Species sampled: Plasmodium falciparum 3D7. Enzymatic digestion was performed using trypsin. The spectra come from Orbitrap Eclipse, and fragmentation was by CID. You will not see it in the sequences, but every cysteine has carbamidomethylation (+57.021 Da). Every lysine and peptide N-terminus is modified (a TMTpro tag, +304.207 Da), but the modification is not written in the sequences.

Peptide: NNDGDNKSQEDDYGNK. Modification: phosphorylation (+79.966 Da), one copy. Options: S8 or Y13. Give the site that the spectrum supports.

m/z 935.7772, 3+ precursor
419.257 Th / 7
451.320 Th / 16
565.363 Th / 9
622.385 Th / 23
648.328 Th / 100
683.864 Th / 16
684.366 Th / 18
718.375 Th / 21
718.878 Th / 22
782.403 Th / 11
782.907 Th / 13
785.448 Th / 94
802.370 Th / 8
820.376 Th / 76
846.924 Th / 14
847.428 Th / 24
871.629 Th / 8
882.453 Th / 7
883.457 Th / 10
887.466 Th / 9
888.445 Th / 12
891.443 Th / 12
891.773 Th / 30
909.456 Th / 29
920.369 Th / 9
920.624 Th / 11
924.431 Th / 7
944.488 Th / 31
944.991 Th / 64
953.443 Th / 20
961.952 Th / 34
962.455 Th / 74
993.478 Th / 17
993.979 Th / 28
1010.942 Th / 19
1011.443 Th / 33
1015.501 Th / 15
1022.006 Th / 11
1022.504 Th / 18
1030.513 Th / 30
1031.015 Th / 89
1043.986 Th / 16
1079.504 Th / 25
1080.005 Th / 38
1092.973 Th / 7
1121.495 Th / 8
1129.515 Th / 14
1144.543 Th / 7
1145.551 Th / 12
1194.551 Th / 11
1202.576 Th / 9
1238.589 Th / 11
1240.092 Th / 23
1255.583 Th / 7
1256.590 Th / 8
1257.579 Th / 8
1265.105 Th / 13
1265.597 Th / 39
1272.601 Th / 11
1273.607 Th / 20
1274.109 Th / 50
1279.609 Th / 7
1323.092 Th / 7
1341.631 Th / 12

The assignment to S8 agrees with y4 at 785.448, b12++ at 1010.942 and y6 at 1015.501, while the assignment to Y13 does not. NNDGDNKS[Phospho]QEDDYGNK, with S8 as the site.

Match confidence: almost certain, 99%
Fragment assignments:
mz,ion
419.26,b1
451.32,y1
565.36,y2
622.39,y3
648.33,b3
683.86,b7++
684.37,b7++ M+1
718.38,b8-H3PO4++
718.88,b8-H3PO4++ M+1
782.40,b9-H3PO4++
782.91,b9-H3PO4++ M+1
785.45,y4
802.37,b5-H2O
820.38,b5
846.92,b10-H3PO4++
847.43,b10-H3PO4++ M+1
883.46,y5-NH3
887.47,y10-H3PO4++
944.49,y11-H3PO4++
944.99,y11-H3PO4++ M+1
961.95,b12-H3PO4++
962.46,b12-H3PO4++ M+1
993.48,y11++
993.98,y11++ M+1
1010.94,b12++
1011.44,b12++ M+1
1015.50,y6
1030.51,y13-H3PO4++
1079.50,y13++
1080.01,y13++ M+1
1144.54,y7
1255.58,y8-NH3
1256.59,y8-NH3 M+1
1272.60,y8
1341.63,y9-H3PO4